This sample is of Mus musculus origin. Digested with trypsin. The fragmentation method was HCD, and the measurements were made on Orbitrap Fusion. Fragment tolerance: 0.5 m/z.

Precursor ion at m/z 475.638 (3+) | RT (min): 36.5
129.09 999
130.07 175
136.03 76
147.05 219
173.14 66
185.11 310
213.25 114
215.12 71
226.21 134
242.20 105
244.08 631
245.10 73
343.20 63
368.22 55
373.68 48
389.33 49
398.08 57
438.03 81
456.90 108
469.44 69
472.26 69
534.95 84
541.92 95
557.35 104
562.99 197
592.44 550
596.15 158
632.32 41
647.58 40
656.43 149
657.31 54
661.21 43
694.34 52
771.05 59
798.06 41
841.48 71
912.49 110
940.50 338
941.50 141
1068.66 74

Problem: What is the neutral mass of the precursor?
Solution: The calculation (m/z − 1.00728) × 3 returns 1423.892 Da.

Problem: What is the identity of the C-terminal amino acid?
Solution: That is lysine (K).

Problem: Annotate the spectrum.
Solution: {"147.05": "y1", "244.08": "y2", "343.20": "y3", "469.44": "y8^2+", "592.44": "y10^2+", "656.43": "y11^2+", "438.03": "y11^3+", "242.20": "b2", "389.33": "b3", "541.92": "b9^2+", "129.09": "y1-18", "226.21": "y2-18", "647.58": "y11-18^2+"}

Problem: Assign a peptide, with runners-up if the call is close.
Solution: {"LKFVERVPLVPK": "near certain"}

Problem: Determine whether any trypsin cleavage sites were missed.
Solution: missed=2; after K2 and R6.